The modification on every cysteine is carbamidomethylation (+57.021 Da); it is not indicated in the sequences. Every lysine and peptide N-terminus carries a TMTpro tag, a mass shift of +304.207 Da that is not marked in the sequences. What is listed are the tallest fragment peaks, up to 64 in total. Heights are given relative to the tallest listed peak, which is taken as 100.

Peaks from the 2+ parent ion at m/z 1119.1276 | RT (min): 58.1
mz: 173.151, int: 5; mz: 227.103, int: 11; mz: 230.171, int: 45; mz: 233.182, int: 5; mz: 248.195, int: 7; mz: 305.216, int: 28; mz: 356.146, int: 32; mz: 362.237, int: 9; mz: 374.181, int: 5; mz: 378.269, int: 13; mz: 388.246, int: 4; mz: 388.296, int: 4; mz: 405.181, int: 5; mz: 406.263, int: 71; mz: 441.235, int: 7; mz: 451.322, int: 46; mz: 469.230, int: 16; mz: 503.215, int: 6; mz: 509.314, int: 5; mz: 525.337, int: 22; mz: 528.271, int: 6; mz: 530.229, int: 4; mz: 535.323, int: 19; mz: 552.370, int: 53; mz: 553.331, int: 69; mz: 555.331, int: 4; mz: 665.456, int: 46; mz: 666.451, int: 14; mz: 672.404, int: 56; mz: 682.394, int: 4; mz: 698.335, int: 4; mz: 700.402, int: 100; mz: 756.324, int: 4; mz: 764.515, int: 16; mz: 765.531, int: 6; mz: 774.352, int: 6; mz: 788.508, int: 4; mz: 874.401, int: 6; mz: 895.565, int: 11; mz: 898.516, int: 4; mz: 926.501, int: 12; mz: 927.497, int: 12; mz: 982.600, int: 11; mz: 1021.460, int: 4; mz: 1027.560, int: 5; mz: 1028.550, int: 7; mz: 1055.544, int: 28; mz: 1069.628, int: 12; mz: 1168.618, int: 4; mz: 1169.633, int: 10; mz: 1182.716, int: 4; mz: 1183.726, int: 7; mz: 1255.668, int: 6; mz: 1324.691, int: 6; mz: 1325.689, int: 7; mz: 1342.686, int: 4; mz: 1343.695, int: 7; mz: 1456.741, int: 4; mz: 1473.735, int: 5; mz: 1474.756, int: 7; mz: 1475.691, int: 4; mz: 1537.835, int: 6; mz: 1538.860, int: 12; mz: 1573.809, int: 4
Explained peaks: internal PE at 227.103; cleaved tag at 305.216; internal PEE at 356.146; a1 at 378.269; internal SSMV at 405.181; b1 at 406.263; y1 at 451.322; internal PEEI at 469.230; internal FPEE at 503.215; a2 at 525.337; y7²⁺ at 535.323; y2 at 552.370; b2 at 553.331; y3 at 665.456; a3 at 672.404; b3-H2O at 682.394; b3 at 700.402; y4 at 764.515; y5 at 895.565; b5 at 926.501; b5+i at 927.497; y6 at 982.600; b6 at 1055.544; y7 at 1069.628; b7 at 1168.618; y8 at 1182.716; b8 at 1255.668; b9-H2O at 1324.691; b9-H2O+i at 1325.689; b9 at 1342.686; b10 at 1473.735; y11 at 1537.835
First choice: TFFPEEISSMVLTK
Est. probability: 99%
PTMs: only the fixed ones
Elemental formula: C91[13C]14H167N17[15N]4O29S
Precursor neutral mass: 2236.241 Da

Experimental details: Material from Mus musculus was analysed. Protein digestion was performed with trypsin. Spectra from Orbitrap Fusion Lumos.